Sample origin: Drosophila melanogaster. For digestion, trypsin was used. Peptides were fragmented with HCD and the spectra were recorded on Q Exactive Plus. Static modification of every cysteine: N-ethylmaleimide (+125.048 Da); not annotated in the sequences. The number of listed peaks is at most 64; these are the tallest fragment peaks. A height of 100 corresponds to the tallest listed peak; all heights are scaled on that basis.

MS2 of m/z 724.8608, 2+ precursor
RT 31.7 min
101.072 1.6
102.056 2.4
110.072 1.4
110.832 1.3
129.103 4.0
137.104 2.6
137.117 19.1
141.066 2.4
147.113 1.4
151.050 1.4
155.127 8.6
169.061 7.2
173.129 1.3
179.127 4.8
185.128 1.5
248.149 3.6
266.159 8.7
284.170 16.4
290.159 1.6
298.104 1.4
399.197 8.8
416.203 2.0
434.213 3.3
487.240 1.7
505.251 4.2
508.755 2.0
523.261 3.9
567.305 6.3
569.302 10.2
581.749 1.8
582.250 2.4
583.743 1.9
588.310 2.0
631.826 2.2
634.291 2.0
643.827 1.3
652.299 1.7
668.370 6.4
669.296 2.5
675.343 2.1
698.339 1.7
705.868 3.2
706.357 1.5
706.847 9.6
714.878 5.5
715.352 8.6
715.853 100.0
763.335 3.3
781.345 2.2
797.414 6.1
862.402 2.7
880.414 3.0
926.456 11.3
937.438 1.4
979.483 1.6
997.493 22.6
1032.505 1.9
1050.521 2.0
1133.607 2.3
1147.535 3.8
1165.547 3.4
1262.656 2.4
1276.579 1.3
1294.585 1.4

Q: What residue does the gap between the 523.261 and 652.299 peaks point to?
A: Difference 129.038, in line with glutamate (E) (residue mass 129.043).

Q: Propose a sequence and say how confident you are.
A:
* KEHQEEVDGLHK (prob. 98%)

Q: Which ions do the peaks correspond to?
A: [(715.853, "precursor-18(2+)"), (284.170, "y2"), (926.456, "y8"), (569.302, "y5"), (266.159, "y2-18"), (668.370, "y6"), (797.414, "y7"), (505.251, "b4-18"), (129.103, "y1-18"), (523.261, "b4"), (1147.535, "b10-18"), (1165.547, "b10"), (763.335, "b6-18"), (880.414, "b7"), (862.402, "b7-18"), (102.056, "immonium E"), (781.345, "b6"), (634.291, "b5-18"), (652.299, "b5"), (101.072, "immonium Q"), (147.113, "y1"), (110.072, "immonium H")]

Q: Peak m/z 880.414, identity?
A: What appears at m/z 880.414 is b7, namely the first 7 residues (KEHQEEV), charge 1+.

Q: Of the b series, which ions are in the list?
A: b4, b5, b6, b7 and b10.